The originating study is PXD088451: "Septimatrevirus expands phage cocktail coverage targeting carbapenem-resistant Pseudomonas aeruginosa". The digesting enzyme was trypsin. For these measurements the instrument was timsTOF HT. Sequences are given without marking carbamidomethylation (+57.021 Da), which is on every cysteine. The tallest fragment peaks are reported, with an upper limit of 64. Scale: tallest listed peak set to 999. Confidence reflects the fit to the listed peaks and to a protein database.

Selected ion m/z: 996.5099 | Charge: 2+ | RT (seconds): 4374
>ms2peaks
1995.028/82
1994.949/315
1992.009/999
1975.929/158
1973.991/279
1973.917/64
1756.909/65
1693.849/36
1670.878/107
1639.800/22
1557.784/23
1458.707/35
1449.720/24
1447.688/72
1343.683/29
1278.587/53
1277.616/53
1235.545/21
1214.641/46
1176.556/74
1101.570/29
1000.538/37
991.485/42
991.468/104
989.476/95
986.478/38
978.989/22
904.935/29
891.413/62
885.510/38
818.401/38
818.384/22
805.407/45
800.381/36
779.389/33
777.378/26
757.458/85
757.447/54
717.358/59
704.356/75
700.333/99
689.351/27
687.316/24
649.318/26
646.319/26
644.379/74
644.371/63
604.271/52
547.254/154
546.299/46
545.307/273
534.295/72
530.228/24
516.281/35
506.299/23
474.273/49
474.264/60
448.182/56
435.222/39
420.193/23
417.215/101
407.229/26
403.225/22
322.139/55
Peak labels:
322.139	b3
403.225	y3
407.229	a4
417.215	b4-18
435.222	b4
474.264	y4
516.281	b5-18
534.295	b5
545.307	y5
644.371	y6
649.318	b6
757.458	y7
777.378	b7
779.389	y14^2+
885.510	y8
891.413	b8
1000.538	y9
1101.570	y10
1235.545	b11
1343.683	y12
1447.688	b13
1458.707	y13
1557.784	y14
1670.878	y15
Suggested sequence: SFSIVDQNTN(deam)QLVAADLR
Assignment confidence: 0.95
Other contenders: none
PTMs: deamidation on N10
Theoretical neutral mass: 1990.9960 Da
Backbone bonds with an ion: 13 of 17